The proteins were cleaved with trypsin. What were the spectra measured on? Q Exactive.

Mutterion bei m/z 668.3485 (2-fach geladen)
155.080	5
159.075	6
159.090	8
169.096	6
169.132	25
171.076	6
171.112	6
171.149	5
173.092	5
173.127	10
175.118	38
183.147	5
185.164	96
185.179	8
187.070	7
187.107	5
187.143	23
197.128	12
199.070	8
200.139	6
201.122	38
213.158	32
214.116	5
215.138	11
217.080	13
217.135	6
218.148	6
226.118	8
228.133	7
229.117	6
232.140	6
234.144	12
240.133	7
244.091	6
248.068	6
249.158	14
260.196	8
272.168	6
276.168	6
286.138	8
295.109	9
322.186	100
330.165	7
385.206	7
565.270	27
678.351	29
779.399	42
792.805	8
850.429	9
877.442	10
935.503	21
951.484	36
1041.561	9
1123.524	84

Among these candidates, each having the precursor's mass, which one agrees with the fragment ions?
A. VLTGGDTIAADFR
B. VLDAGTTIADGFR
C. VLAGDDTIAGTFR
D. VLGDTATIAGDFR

Answer: D

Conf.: firm
Fragment assignments: y1 at 175.118, y2 at 322.186, y5 at 565.270, y6 at 678.351, y7 at 779.399, y8 at 850.429, y9 at 951.484, y11 at 1123.524, b2 at 213.158, b4 at 385.206, a2 at 185.164, int(TA-H2O) at 155.080, int(LG) at 171.112, int(TA) at 173.092, int(TI-CO) at 187.143, int(TI-H2O) at 197.128, int(DT-H2O) at 199.070, int(TI) at 215.138, int(DT) at 217.080, int(AGD) at 244.091, int(LGD) at 286.138